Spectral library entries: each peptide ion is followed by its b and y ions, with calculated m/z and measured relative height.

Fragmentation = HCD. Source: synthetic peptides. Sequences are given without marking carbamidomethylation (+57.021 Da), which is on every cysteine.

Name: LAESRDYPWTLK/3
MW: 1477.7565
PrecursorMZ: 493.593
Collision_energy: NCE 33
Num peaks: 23
147.113 20 y1+
185.128 14 b2+
260.197 17 y2+
314.171 1 b3+
322.692 2 y5++
336.669 1 b6++
361.245 11 y3+
418.201 1 b7++
466.727 1 b8++
539.788 1 y8++
547.324 4 y4+
557.304 1 b5+
583.304 25 y9++
644.377 10 y5+
647.825 52 y10++
672.331 4 b6+
683.344 100 y11++
807.440 5 y6+
835.394 3 b7+
922.467 2 y7+
1118.526 1 b9+
1165.600 1 y9+
1219.574 6 b10+

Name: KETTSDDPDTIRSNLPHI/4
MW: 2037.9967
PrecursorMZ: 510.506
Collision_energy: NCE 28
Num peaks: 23
132.102 11 y1+
258.145 5 b2+
269.161 6 y2+
331.653 2 b6++
350.873 1 y9+++
359.193 7 b3+
366.214 17 y3+
389.167 3 b7++
418.741 3 y7++
421.567 100 y11+++
459.909 4 y12+++
460.240 17 b4+
475.283 7 y8++
525.806 30 y9++
547.272 9 b5+
583.320 45 y10++
631.846 95 y11++
662.299 26 b6+
680.373 4 y6+
689.360 12 y12++
746.873 7 y13++
777.326 34 b7+
790.389 1 y14++

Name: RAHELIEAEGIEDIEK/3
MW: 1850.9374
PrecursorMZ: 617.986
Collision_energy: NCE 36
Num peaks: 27
147.113 17 y1+
183.106 3 b3++
228.146 2 b2+
247.627 46 b4++
276.155 15 y2+
304.169 76 b5++
360.711 17 b6++
365.204 24 b3+
389.239 15 y3+
425.233 31 b7++
460.751 10 b8++
494.247 83 b4+
504.266 17 y4+
525.272 2 b9++
553.783 2 b10++
607.331 100 b5+
633.309 25 y5+
720.415 24 b6+
746.393 8 y6+
803.415 39 y7+
849.458 23 b7+
920.495 8 b8+
932.457 15 y8+
1003.494 20 y9+
1049.537 3 b9+
1106.559 8 b10+
1132.537 13 y10+

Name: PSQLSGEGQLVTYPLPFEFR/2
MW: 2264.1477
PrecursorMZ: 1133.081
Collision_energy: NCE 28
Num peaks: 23
175.119 17 y1+
313.151 35 b3+
322.187 17 y2+
426.235 16 b4+
451.230 8 y3+
513.267 17 b5+
695.351 69 y5+
699.331 19 b7+
756.352 7 b8+
884.411 23 b9+
905.488 100 y7+
997.495 27 b10+
1068.551 47 y8+
1096.563 28 b11+
1169.599 71 y9+
1197.611 15 b12+
1268.667 40 y10+
1360.674 14 b13+
1381.751 20 y11+
1566.832 26 y13+
1570.811 8 b15+
1752.896 13 y15+
1839.928 14 y16+

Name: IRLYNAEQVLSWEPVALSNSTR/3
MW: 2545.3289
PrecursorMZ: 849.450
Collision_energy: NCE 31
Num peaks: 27
175.119 13 y1+
276.167 4 y2+
430.735 4 b7++
472.762 17 y9++
477.242 4 y4+
494.764 7 b8++
544.298 6 b9++
564.274 16 y5+
644.356 3 b11++
677.358 14 y6+
731.420 6 b6+
748.395 26 y7+
847.463 8 y8+
850.444 98 b14++
860.462 11 b7+
943.984 3 y17++
944.516 100 y9+
988.521 19 b8+
1073.559 20 y10+
1082.537 3 y19++
1087.589 16 b9+
1200.674 12 b10+
1259.638 11 y11+
1287.706 11 b11+
1346.670 11 y12+
1473.785 5 b12+
1602.828 6 b13+

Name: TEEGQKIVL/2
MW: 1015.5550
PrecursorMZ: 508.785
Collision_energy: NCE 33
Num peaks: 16
132.102 42 y1+
231.098 100 b2+
231.170 32 y2+
337.161 3 b6++
344.254 1 y3+
360.140 12 b3+
393.703 4 b7++
417.162 3 b4+
472.349 12 y4+
545.220 21 b5+
600.408 2 y5+
657.429 12 y6+
673.315 32 b6+
786.399 57 b7+
885.468 15 b8+
915.515 2 y8+

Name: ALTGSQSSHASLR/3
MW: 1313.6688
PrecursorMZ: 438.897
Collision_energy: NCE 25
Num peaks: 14
175.119 5 y1+
185.128 16 b2+
286.176 3 b3+
375.235 3 y3+
435.209 3 b9++
443.230 2 y8++
446.272 2 y4+
486.746 13 y9++
515.257 30 y10++
565.781 100 y11++
583.331 2 y5+
622.323 3 y12++
670.363 3 y6+
757.395 6 y7+